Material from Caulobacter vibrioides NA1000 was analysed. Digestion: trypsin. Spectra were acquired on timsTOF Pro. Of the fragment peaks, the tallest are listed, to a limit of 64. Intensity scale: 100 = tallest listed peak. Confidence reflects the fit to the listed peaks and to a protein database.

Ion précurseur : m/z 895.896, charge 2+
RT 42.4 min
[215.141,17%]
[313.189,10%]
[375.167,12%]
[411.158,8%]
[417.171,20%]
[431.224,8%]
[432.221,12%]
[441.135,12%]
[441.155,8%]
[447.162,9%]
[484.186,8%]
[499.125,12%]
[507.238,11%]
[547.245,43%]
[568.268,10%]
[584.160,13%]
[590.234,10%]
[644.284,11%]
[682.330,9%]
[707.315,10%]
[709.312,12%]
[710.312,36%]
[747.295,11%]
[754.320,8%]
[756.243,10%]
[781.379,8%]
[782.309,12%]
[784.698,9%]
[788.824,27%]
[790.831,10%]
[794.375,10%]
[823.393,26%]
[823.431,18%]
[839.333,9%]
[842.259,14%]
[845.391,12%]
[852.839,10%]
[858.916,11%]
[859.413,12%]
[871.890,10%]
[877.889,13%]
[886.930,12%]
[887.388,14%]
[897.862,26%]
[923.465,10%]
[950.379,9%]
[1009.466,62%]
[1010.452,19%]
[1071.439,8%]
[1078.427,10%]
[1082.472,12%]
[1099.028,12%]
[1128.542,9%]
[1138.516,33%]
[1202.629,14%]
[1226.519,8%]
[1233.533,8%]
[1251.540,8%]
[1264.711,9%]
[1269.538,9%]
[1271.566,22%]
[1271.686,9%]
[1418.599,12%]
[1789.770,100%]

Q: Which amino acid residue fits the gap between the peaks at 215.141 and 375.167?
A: The interval measures 160.026 and matches cysteine (C) with carbamidomethylation, residue mass 160.031.

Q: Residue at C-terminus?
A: R, that is, arginine.

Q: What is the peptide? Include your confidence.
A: TIC[+57.0215]FMEGELYDAEGR
Posterior probability: 90%
Not ruled out: none

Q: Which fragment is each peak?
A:
215.141	b(2)
375.167	b(3)
432.221	y(4)
547.245	y(5)
710.312	y(6)
754.320	a(6)
782.309	b(6)
788.824	y(13)++
823.393	y(7)
839.333	b(7)
887.388	p-NH3++
950.379	b(8)-H2O
1009.466	y(9)
1138.516	y(10)
1226.519	b(10)-H2O
1251.540	y(11)-H2O
1269.538	y(11)

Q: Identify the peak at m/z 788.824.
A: m/z 788.824 is due to y(13)++, that is, the last 13 residues (CFMEGELYDAEGR), charge 2+.